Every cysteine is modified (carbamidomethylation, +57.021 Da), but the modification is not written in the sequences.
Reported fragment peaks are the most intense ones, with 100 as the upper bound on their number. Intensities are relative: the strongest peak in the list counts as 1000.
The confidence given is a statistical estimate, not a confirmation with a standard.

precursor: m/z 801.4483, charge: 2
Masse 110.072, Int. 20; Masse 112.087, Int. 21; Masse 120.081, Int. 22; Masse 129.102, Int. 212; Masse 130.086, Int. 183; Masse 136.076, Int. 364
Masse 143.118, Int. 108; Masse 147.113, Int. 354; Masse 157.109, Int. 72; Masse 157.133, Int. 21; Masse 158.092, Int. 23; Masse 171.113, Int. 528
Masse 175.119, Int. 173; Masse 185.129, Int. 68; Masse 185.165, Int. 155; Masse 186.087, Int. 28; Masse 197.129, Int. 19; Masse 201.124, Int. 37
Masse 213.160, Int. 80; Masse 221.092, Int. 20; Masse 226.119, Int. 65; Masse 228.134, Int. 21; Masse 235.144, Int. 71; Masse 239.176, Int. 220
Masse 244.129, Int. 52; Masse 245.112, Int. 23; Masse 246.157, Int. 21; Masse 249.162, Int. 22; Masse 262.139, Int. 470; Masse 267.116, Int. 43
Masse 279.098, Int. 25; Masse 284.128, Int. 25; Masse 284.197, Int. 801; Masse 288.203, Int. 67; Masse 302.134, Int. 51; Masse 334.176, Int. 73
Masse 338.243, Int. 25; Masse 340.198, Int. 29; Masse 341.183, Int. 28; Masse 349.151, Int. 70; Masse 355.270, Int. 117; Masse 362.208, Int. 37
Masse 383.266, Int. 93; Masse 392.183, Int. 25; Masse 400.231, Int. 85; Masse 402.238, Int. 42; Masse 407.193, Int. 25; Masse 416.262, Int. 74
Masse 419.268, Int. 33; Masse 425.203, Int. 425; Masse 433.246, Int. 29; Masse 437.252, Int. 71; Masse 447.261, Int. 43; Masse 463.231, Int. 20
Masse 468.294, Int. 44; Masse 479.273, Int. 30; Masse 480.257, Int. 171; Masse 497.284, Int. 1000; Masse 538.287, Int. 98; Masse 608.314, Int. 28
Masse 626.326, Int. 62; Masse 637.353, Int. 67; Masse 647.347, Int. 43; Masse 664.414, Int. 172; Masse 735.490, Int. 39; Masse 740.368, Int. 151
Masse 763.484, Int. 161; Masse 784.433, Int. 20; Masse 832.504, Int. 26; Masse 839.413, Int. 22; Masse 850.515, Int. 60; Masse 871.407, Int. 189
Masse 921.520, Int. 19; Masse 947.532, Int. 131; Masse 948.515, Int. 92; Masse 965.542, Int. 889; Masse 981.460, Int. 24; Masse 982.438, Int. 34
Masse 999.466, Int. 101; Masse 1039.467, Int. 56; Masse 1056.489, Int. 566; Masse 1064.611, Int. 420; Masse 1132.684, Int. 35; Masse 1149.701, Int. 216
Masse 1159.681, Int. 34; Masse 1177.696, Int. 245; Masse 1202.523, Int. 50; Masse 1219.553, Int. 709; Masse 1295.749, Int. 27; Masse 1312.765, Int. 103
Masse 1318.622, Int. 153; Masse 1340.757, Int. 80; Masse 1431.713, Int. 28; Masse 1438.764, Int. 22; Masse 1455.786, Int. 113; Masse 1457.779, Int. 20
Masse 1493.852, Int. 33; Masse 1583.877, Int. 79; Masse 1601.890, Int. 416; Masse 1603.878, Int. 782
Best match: RPLTPVVSDVIYDK (almost certain)
PTMs: none; Chemical formula: C73H120N18O22; Calculated monoisotopic mass: 1600.8825 Da; Precursor error: -0.3 ppm; Matched intensity: 41%; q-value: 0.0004; Residues the ladder does not order: R1-T4, P5-V6
Assignments: 112.09 imm R-NH3, 129.10 y_1-H2O+, 130.09 y_1-NH3+, 136.08 imm Y, 147.11 y_1+, 244.13 y_2-H2O+, 245.11 y_2-NH3+, 262.14 y_2+, 302.13 int. VSD, 392.18 int. IYD, 407.19 y_3-H2O+, 425.20 y_3+, 468.29 b_4+, 538.29 y_4+, 637.35 y_5+, 664.41 b_6+, 735.49 a_7+, 763.48 b_7+, 832.50 b_8-H2O+, 839.41 y_7+, 850.52 b_8+, 947.53 b_9-H2O+, 948.52 b_9-NH3+, 965.54 b_9+, 1064.61 b_10+, 1149.70 a_11+, 1159.68 b_11-H2O+, 1177.70 b_11+, 1312.77 a_12+, 1340.76 b_12+, 1438.76 b_13-NH3+, 1455.79 b_13+, 1601.89 precursor+

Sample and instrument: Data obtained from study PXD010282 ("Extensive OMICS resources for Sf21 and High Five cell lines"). Species listed for the study: Spodoptera frugiperda and Trichoplusia ni. Recorded for this sample: strain: Sf21; material: cells; extract: tryptic peptides, high pH reversed-phase prefractionated; method: MaxQuant Andromeda peak list, HCD FTMS. Enzyme: trypsin. The peak lists were processed by MaxQuant, which moves fragments of known charge to their 1+ m/z.